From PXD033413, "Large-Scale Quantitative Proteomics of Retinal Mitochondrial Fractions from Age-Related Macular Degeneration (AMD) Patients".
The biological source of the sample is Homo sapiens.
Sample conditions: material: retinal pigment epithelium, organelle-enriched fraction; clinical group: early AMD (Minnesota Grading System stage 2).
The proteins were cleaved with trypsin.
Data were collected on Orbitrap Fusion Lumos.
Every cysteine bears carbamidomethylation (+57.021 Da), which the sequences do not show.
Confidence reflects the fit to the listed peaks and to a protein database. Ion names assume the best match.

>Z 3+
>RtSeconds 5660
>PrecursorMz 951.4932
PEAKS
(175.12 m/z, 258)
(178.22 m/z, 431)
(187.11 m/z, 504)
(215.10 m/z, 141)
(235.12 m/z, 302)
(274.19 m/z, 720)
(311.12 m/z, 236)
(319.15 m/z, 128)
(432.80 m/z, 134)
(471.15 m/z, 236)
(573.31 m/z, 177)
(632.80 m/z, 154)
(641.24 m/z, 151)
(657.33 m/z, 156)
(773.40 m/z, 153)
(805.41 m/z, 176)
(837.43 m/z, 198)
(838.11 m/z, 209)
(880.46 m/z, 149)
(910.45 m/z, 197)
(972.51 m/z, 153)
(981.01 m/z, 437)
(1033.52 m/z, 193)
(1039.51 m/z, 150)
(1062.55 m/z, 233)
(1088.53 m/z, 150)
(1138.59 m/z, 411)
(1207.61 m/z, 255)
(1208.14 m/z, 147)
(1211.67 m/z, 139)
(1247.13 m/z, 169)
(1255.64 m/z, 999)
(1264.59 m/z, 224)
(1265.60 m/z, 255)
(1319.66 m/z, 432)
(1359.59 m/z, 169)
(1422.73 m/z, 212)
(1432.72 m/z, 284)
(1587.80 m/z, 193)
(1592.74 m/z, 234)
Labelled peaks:
175.12,y1 +R
274.19,y2 +V
1422.73,y12
981.01,y17++
1138.59,y20++ +SLD
1255.64,y22++ +PH
837.43,y22+++
215.10,b2 +DV
1062.55,b10
972.51,y17-NH3++
1247.13,y22-NH3++
187.11,a2
235.12,int(PH)
Peptide: DVKPHSLDGLRPDEFLGLTHTYSVR (90%)
Modifications: none
Calculated monoisotopic mass: 2851.4617 Da
Error: -1.4 ppm
Measured neutral mass: 2851.458 Da